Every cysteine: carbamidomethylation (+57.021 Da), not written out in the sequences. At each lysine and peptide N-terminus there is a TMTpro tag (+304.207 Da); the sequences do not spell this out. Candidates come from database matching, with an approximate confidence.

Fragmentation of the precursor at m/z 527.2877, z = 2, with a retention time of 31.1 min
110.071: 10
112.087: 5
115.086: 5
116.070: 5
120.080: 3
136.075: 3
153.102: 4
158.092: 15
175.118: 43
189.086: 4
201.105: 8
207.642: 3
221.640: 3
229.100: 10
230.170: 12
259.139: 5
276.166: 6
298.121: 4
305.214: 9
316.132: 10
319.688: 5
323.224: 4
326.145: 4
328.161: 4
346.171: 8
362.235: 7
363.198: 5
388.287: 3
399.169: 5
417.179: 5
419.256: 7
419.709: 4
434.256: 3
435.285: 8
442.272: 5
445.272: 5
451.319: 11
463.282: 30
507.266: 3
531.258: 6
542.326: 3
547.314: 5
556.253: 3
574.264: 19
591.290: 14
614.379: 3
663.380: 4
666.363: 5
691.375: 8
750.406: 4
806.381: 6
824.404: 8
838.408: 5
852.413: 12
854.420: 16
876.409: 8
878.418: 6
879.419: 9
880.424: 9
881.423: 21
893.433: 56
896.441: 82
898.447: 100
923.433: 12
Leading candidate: GTPMSTR
Probability: 0.99
PTMs: only the fixed ones; Theoretical neutral mass: 1052.5609 Da; Intensity explained: 30%; From protein: Nuclear pore complex protein Nup133 (Nup133, Q8R0G9); Location: 630-636
Labelled peaks:
mz,ion
112.09,imm. R-NH3
158.09,y1-NH3
175.12,y1
259.14,y2-NH3
276.17,y2
298.12,int PMS-H2O
305.21,whole tag
316.13,int PMS
346.17,y3-NH3
362.24,b1
363.20,y3
417.18,int TPMS
435.29,a2
445.27,b2-H2O
463.28,b2
542.33,b3-H2O
574.26,y5-NH3
591.29,y5
663.38,a4
691.38,b4

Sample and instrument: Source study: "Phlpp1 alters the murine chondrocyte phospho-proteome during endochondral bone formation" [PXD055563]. The sample derives from Mus musculus. Experimental condition: material: chondrocytes; extract: total protein (unenriched); fraction: 12. The digestion used trypsin. Mass spectrometer used: Orbitrap Fusion Lumos.